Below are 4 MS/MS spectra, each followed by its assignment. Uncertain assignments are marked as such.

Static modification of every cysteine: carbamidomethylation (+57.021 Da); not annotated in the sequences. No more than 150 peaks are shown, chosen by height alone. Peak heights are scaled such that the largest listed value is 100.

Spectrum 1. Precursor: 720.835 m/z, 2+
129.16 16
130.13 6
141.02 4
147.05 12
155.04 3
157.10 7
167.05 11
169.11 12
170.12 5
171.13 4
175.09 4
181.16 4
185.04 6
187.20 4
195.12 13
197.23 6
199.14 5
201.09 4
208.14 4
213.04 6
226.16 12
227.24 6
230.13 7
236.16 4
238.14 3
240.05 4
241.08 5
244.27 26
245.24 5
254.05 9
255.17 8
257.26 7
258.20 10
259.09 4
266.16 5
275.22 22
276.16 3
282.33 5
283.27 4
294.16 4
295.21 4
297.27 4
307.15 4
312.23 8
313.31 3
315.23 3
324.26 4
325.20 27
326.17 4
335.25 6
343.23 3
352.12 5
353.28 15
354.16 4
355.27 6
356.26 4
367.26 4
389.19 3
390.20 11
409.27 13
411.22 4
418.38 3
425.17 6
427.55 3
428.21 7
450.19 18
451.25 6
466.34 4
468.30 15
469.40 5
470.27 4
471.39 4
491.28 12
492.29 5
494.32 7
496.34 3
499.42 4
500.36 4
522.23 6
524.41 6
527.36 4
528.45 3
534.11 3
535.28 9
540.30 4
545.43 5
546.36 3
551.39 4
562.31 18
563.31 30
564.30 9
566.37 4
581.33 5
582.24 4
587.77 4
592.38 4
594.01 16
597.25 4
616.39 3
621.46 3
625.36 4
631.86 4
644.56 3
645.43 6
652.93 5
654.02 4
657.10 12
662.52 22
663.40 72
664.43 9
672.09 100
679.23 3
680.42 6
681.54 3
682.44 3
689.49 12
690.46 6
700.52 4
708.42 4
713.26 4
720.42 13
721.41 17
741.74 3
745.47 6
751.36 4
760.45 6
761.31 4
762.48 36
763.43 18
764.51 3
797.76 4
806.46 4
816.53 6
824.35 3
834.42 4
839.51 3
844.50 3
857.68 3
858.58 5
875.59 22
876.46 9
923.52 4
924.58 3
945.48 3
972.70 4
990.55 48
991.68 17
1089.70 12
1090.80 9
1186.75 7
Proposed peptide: SS(+79.97)PVDLVTATDQK (likely, 75%); else S(+79.97)SPVDLVTATDQK (unlikely, 20%)
The peaks do not settle the modification site.
Protein: Inositol monophosphatase 1 (IMPA1, P29218)
Residues: 37-49
Peak labels, assuming the first: 129.16 = y1-H2O, 147.05 = y1, 157.10 = b2-H3PO4, 254.05 = b3-H3PO4, 257.26 = y2-H2O, 258.20 = y2-NH3, 275.22 = y2, 352.12 = b3, 353.28 = b4-H3PO4, 354.16 = b4-H3PO4 isotope, 390.20 = y3, 468.30 = b5-H3PO4, 469.40 = b5-H3PO4 isotope, 491.28 = y4, 492.29 = y4 isotope, 562.31 = y5, 581.33 = b6-H3PO4, 594.01 = y11 2+, 663.40 = y6, 664.43 = y6 isotope, 672.09 = precursor-H3PO4 2+, 679.23 = b6, 680.42 = b7-H3PO4, 681.54 = b7-H3PO4 isotope, 745.47 = y7-NH3, 760.45 = b7-H2O, 762.48 = y7, 763.43 = y7 isotope, 875.59 = y8, 876.46 = y8 isotope, 990.55 = y9, 991.68 = y9 isotope, 1089.70 = y10, 1090.80 = y10 isotope, 1186.75 = y11

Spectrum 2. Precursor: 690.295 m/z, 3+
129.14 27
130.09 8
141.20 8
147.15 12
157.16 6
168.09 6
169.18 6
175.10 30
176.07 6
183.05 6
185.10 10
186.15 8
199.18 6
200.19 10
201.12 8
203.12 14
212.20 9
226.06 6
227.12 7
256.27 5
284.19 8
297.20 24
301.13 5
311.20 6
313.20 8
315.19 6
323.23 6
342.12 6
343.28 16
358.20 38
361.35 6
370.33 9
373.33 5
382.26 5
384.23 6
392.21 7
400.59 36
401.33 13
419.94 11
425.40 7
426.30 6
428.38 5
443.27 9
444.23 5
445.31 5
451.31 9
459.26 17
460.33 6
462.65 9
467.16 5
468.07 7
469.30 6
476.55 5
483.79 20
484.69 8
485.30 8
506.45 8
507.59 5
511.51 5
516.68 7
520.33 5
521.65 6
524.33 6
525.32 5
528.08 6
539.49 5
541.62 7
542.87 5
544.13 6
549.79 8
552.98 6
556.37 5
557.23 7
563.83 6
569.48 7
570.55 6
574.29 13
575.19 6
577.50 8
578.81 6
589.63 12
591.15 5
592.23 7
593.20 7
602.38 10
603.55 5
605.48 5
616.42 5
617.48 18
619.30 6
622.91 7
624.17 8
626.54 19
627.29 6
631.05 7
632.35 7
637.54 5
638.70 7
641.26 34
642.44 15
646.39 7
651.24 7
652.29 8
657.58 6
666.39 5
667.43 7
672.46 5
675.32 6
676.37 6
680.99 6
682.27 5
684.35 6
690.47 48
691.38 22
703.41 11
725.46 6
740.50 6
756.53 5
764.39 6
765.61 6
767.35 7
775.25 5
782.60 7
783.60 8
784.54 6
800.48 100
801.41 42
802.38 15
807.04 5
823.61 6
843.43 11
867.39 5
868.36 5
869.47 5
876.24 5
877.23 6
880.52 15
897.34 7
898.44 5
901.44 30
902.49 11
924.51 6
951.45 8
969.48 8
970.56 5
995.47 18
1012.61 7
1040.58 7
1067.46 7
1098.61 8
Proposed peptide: DSPSKSS(+79.97)AEAQTPEDTPNK (likely, 65%); else DSPSKS(+79.97)SAEAQTPEDTPNK (unlikely, 20%); else DS(+79.97)PSKSSAEAQTPEDTPNK (unlikely, 10%); else DSPS(+79.97)KSSAEAQTPEDTPNK (unlikely, 5%)
The peaks do not settle the modification site.
Protein: Trans-Golgi network integral membrane protein 2 (TGOLN2, O43493)
Residues: 65-83
Peak labels, assuming the first: 129.14 = y1-H2O, 147.15 = y1, 175.10 = a2, 185.10 = b2-H2O, 203.12 = b2, 358.20 = y3, 400.59 = y7 2+, 451.31 = y8 2+, 459.26 = y4, 460.33 = y4 isotope, 506.45 = y9-H2O 2+, 574.29 = y5, 575.19 = y5 isotope, 602.38 = b6, 603.55 = b6 isotope, 652.29 = y18 3+, 703.41 = y6, 800.48 = y7, 801.41 = y7 isotope, 901.44 = y8, 902.49 = y8 isotope

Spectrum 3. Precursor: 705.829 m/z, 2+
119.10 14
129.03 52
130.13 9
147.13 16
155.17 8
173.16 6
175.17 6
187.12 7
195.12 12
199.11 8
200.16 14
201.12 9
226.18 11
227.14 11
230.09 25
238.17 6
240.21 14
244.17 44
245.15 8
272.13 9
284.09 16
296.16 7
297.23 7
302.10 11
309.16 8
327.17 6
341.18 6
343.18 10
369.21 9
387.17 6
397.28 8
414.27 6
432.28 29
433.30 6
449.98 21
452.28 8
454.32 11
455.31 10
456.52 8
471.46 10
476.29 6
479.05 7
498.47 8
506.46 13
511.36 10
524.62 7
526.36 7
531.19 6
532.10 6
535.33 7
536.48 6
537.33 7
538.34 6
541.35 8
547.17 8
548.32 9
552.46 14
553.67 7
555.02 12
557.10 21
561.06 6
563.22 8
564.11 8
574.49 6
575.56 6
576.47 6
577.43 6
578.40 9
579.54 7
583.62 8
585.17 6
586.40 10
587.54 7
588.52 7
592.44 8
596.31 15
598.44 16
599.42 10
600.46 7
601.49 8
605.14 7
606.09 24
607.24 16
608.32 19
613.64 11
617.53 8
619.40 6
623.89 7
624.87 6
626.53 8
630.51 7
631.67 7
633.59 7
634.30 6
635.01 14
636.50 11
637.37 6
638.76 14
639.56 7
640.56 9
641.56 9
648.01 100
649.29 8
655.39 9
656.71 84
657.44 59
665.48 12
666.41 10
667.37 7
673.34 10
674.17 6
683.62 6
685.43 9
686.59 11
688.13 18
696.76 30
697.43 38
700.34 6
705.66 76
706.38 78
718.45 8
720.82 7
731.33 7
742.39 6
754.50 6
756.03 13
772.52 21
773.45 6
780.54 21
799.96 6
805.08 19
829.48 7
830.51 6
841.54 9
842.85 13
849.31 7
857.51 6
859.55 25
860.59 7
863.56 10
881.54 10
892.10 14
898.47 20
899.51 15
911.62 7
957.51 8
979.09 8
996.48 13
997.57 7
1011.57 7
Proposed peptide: EATLGS(+79.97)PKDTSPK (confident, 98%)
Protein: Ankyrin-2 (ANK2, Q01484)
Residues: 2310-2322
Order taken from the database: A2-T3, G5-S6, P7-K8, T10-S11
Peak labels: 129.03 = y1-H2O, 147.13 = y1, 173.16 = a2, 226.18 = y2-H2O, 227.14 = y2-NH3, 244.17 = y2, 284.09 = b3-H2O, 302.10 = b3, 397.28 = b4-H2O, 414.27 = y4-H2O, 432.28 = y4, 433.30 = y4 isotope, 454.32 = b5-H2O, 541.35 = b6-H3PO4, 547.17 = y5, 641.56 = y12 2+, 656.71 = precursor-H3PO4 2+, 696.76 = precursor-H2O 2+, 754.50 = y7-H2O, 772.52 = y7, 773.45 = y7 isotope, 841.54 = y8-H3PO4, 881.54 = b9-H3PO4, 898.47 = y9-H3PO4, 899.51 = y9-H3PO4 isotope, 996.48 = y9, 997.57 = y9 isotope, 1011.57 = y10-H3PO4

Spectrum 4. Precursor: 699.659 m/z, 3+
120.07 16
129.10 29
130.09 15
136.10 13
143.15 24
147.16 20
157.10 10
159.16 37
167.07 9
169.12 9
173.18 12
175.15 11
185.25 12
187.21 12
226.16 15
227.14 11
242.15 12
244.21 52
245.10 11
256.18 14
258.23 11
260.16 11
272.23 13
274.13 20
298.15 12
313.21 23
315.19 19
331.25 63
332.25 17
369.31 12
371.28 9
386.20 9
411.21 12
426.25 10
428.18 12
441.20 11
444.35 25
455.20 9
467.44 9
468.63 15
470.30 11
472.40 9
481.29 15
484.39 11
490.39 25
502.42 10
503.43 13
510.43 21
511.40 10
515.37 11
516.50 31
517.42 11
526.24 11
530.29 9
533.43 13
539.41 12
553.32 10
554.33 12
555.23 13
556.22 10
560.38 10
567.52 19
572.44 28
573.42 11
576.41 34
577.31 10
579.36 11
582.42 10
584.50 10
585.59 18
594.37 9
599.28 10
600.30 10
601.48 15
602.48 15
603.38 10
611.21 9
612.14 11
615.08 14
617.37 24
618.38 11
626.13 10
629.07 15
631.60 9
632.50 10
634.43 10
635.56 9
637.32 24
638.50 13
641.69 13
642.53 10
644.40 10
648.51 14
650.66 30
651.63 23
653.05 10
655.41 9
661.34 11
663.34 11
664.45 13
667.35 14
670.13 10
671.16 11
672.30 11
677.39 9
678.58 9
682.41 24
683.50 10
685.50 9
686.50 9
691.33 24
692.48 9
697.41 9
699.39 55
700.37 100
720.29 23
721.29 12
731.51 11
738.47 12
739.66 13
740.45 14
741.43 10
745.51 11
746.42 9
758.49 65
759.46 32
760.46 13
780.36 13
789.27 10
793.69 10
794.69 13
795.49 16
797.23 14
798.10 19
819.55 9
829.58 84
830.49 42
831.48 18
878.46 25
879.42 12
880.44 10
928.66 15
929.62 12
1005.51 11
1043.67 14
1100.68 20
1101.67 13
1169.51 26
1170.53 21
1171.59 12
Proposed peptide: RSS(+79.97)PETGTTGDVAWQISPK (probable, 90%); else RS(+79.97)SPETGTTGDVAWQISPK (unlikely, 10%)
The peaks do not settle the modification site.
Protein: Protein prune homolog 2 (PRUNE2, Q8WUY3)
Residues: 1787-1805
Order taken from the database: R1-S3, P4-E5, T6-T8, S17-P18
Peak labels, assuming the first: 147.16 = y1, 159.16 = W immonium, 226.16 = b2-H2O or y2-H2O, 244.21 = y2 or b2, 313.21 = b3-H3PO4 or y3-H2O, 331.25 = y3, 411.21 = b3, 444.35 = y4, 572.44 = y5, 573.42 = y5 isotope, 576.41 = b11-H2O 2+, 601.48 = y11 2+, 637.32 = b5, 638.50 = b5 isotope, 697.41 = b7-H3PO4, 720.29 = b6-H2O, 740.45 = y6-H2O, 758.49 = y6, 759.46 = y6 isotope, 795.49 = y15 2+ or b7, 829.58 = y7, 830.49 = y7 isotope, 928.66 = y8, 929.62 = y8 isotope, 1043.67 = y9, 1100.68 = y10, 1101.67 = y10 isotope, 1169.51 = b11, 1170.53 = b11 isotope

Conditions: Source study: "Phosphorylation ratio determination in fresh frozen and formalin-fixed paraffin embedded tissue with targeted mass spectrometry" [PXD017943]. The specimen is from Homo sapiens. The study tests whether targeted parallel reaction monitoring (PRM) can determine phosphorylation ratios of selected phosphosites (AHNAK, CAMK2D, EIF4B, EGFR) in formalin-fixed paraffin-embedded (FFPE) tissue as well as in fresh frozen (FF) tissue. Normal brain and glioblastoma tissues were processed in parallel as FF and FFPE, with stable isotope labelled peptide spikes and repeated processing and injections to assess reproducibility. The mass spectrometer used for acquisition was Orbitrap Fusion Lumos. Fragments were measured at unit resolution, so match them within 0.5 m/z.